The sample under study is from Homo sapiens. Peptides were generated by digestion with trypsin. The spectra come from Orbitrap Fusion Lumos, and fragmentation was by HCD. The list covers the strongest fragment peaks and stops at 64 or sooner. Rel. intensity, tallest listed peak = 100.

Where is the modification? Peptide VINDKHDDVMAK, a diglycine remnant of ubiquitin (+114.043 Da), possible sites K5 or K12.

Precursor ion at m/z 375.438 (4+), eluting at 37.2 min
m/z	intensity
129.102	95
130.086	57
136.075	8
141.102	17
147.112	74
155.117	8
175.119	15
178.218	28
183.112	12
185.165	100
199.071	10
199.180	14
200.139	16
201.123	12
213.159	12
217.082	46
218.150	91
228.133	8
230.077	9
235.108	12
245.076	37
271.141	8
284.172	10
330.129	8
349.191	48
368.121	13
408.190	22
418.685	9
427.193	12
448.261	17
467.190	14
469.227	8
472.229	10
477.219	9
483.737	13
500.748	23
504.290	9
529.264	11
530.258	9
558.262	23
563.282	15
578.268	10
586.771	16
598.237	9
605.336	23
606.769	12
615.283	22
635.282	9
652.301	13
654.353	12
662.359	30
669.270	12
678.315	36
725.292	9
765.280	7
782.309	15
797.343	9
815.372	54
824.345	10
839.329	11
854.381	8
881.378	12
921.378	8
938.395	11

Agreement with y1 at 147.112, y2 at 218.150 and y7 at 815.372 is found for K5 but not for K12. With the modification at K5, the peptide reads VINDK(gg)HDDVMAK.

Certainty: high, 99%
Ions assigned:
147.112	y1
218.150	y2
349.191	y3
448.261	y4
563.282	y5
678.315	y6
815.372	y7
408.190	y7++
529.264	y8++
586.771	y9++
213.159	b2
129.102	y1-H2O
130.086	y1-NH3
200.139	y2-H2O
201.123	y2-NH3
635.282	y10-NH3++
185.165	a2
228.133	IN internal
230.077	ND internal
330.129	DDV internal
368.121	HDD internal
467.190	HDDV internal